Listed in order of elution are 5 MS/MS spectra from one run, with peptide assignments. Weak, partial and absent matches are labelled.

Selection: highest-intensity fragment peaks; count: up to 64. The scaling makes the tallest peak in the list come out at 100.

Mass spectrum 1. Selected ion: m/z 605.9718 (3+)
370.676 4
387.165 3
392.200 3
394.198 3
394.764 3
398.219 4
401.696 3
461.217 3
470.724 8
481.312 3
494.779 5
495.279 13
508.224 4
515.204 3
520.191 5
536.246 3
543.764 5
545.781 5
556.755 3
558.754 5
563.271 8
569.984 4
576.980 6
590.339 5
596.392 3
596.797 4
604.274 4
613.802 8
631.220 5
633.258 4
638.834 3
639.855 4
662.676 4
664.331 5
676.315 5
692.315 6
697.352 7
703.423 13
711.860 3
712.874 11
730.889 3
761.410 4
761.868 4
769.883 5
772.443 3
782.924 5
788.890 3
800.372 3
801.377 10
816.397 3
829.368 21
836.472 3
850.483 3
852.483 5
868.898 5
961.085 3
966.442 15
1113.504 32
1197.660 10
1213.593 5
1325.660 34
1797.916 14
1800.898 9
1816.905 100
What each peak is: 392.200 = y3; 398.219 = int HFL; 590.339 = y5; 613.802 = b8²⁺; 692.315 = b4; 703.423 = y6; 711.860 = y11-NH3²⁺; 712.874 = b10²⁺; 769.883 = b11²⁺; 829.368 = b5; 850.483 = y7; 966.442 = b6; 1113.504 = b7; 1325.660 = b9
Assignment: [Carbamidomethyl]-YREWHHFLVVNMK [35%]; alternatively none of these [65%]

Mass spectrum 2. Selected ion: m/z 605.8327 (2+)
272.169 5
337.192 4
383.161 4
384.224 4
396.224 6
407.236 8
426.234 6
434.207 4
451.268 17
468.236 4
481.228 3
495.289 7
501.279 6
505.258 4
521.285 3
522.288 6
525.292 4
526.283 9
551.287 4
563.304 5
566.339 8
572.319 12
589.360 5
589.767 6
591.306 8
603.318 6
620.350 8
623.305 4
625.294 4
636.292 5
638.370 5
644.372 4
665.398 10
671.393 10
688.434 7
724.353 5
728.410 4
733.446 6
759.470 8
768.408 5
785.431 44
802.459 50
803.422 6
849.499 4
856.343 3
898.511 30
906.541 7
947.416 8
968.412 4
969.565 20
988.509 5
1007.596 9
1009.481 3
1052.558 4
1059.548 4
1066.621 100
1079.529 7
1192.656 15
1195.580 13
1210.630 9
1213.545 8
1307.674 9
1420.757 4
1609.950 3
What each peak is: 384.224 = int NVAV; 396.224 = int PAIN; 426.234 = b5; 495.289 = int PAINV; 501.279 = y4; 525.292 = y10-NH3²⁺; 572.319 = y5; 671.393 = y6; 768.408 = y7-NH3; 785.431 = y7; 898.511 = y8; 969.565 = y9; 1066.621 = y10
Assignment: GSPAINVAVHVF [99%]

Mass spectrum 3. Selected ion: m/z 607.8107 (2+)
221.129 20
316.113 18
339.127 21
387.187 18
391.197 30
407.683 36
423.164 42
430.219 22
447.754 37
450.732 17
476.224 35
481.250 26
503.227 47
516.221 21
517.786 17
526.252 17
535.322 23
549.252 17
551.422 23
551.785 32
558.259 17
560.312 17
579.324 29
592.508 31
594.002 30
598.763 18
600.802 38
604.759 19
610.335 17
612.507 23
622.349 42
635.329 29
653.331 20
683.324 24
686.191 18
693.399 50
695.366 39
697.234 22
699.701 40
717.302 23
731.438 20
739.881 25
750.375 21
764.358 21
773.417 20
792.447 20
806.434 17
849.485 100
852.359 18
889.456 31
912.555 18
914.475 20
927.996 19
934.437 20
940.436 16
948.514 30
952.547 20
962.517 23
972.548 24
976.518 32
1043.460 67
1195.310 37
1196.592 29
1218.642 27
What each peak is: 423.164 = b3; 535.322 = y4; 622.349 = y5; 693.399 = y6; 792.447 = y7; 849.485 = y8
Assignment: YW[Oxidation]GVASFLQK [65%]; alternatively none of these [35%]

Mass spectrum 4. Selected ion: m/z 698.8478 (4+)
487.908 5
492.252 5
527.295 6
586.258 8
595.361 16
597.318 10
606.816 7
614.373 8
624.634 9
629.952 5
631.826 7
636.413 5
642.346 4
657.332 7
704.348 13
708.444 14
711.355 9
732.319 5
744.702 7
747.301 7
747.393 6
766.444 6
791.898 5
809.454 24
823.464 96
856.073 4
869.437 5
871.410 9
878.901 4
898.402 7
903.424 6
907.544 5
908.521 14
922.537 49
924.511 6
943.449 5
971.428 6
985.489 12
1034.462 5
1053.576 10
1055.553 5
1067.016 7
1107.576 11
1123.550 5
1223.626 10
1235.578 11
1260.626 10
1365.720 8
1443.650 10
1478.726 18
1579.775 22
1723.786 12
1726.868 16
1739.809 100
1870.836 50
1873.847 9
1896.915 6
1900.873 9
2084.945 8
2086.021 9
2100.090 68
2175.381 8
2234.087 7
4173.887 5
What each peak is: 527.295 = b9²⁺; 636.413 = y5; 704.348 = y11²⁺; 708.444 = b6; 823.464 = b7; 922.537 = b8; 1034.462 = y17-NH3²⁺; 1053.576 = b9; 1123.550 = y9; 1260.626 = y10; 1478.726 = y12; 1579.775 = y13; 1739.809 = y14; 1870.836 = y15; 2084.945 = y17
Assignment: LVRPE[Methyl]VDVMC[Carbamidomethyl]TAFHDNEETFLKK [15%]; alternatively LVR[Methyl]PEVDVMC[Carbamidomethyl]TAFHDNEETFLKK [10%]; alternatively none of these [75%]

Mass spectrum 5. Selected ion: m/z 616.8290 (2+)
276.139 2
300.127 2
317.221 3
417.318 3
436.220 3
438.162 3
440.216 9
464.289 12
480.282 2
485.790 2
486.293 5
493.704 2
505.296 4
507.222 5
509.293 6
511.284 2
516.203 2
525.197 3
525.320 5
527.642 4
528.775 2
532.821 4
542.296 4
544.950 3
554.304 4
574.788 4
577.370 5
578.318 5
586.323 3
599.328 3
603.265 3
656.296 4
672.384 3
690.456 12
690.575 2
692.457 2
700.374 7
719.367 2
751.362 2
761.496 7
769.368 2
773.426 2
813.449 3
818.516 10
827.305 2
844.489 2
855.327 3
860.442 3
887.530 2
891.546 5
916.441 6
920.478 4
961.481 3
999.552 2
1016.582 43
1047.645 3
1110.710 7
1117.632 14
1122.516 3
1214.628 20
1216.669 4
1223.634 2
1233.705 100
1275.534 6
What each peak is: 317.221 = y3; 464.289 = y4; 525.197 = b6-H2O; 577.370 = y5; 656.296 = b7; 690.456 = y6; 751.362 = b8-H2O; 761.496 = y7; 769.368 = b8; 818.516 = y8; 916.441 = b9; 999.552 = y10-NH3; 1016.582 = y10; 1117.632 = y11
Assignment: DTDT[Dehydrated]GALLFIGK [45%]; alternatively DTD[Dehydrated]TGALLFIGK [40%]

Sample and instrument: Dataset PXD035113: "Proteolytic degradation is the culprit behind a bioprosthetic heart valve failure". In terms of species, the sample is from Homo sapiens. The sample was digested using trypsin. For these measurements the instrument was maXis.